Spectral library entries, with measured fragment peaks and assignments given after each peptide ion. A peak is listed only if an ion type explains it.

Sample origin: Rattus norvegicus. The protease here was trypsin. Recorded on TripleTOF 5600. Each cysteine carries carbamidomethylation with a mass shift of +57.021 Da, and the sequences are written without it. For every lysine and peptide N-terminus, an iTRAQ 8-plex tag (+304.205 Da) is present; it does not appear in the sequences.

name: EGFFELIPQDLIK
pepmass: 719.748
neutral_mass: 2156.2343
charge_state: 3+
mz: [341.142,357.175,434.249,491.280,564.406,610.355,638.343,785.406,792.508,914.463,920.566,1017.620,1027.535,1140.613]
I: [95,15,61,40,29,24,66,55,27,100,13,42,64,30]
ion: ["internal-PQD","internal-QDL","b1","b2","y2","a3","b3","b4","y4","b5","y5","y6","b6","b7"]
Assignment confidence: confident

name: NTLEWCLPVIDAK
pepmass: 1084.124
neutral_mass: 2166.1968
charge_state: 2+
mz: [391.253,451.313,492.306,520.300,522.360,605.381,633.370,637.376,948.506,1080.532,1108.520,1221.610]
I: [34,90,64,100,69,40,61,27,27,20,33,29]
ion: ["a1","y1","a2","b2","y2","a3","b3","y3","b5","a6","b6","b7"]
Assignment confidence: confident